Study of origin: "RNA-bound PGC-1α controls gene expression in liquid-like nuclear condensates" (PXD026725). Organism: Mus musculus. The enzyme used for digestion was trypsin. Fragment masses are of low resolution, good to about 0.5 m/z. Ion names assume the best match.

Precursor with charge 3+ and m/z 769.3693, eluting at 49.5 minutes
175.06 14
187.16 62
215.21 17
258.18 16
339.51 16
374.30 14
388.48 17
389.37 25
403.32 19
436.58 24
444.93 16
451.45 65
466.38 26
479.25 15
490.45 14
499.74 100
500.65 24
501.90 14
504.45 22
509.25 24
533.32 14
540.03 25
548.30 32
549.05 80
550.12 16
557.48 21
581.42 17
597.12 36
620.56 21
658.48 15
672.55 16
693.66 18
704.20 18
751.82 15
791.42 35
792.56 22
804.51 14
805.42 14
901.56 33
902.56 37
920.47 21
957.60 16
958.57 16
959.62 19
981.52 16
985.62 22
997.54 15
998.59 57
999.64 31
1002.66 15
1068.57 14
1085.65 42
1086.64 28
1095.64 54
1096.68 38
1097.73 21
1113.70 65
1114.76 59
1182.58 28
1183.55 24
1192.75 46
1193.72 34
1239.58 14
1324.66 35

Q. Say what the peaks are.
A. 258.18 (y2-H2O) | 374.30 (b4) | 389.37 (y3) | 403.32 (b7^2) | 504.45 (y4) | 620.56 (b11^2) | 658.48 (b6) | 704.20 (y6) | 751.82 (y13^2) | 791.42 (y7) | 792.56 (y7 M+1) | 920.47 (y8) | 959.62 (b17^2) | 997.54 (a9) | 1182.58 (y10) | 1183.55 (y10 M+1) | 1239.58 (b11)

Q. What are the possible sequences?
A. TGTNRKFGYVDFESAEDLEK - high

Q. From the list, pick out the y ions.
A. y3, y4, y6, y7, y8, y10 and y13.